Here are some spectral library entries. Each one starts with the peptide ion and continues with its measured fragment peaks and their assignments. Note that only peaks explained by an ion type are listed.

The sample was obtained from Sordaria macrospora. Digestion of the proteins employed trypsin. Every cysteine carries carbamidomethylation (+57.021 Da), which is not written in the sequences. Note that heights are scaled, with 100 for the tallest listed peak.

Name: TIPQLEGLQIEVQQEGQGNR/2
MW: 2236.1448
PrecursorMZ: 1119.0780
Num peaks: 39
175.118 9 y1
187.144 16 a2
198.124 7 PQ-CO internal
215.139 5 b2
226.119 83 PQ internal
289.161 3 y2
339.202 57 IPQ internal
346.183 19 y3
422.240 3 b4-H2O
440.248 9 b4
468.245 58 PQLE internal
474.241 6 y4
525.266 10 PQLEG internal
531.264 40 y5
535.322 3 b5-H2O
553.334 3 b5
638.350 23 PQLEGL internal
660.304 25 y6
721.383 13 b7-H2O
788.365 32 y7
834.459 8 b8-H2O
899.396 15 y8-NH3
916.424 54 y8
1012.005 7 y18++
1015.492 28 y9
1127.503 11 y10-NH3
1144.529 100 y10
1257.612 71 y11
1367.657 3 y12-H2O
1368.643 30 y12-NH3
1385.670 73 y12
1498.739 10 y13
1555.780 37 y14
1667.783 8 y15-NH3
1684.816 35 y15
1685.819 46 y15 M+1
1797.880 16 y16
2005.993 37 y18-NH3
2023.004 14 y18
ID confidence: firm, 99%